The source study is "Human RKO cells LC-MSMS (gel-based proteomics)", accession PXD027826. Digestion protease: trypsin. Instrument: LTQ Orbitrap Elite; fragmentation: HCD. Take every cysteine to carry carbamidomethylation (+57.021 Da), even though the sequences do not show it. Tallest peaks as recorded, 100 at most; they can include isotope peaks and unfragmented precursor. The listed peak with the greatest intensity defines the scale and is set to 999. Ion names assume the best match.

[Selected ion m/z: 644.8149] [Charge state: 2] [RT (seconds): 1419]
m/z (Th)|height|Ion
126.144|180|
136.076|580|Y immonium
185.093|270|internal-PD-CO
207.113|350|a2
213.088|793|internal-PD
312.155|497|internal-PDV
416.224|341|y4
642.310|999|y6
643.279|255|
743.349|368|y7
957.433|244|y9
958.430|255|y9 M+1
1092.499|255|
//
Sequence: YAPDVTPEPGSR [very likely, 90%]
Modified residues: none
Molecular formula: C56H85N15O20
Calculated mass: 1287.6095 Da
Share of listed intensity explained: 87%
Bond coverage: 4 of 11
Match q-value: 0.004
Precursor neutral mass: 1287.615 Da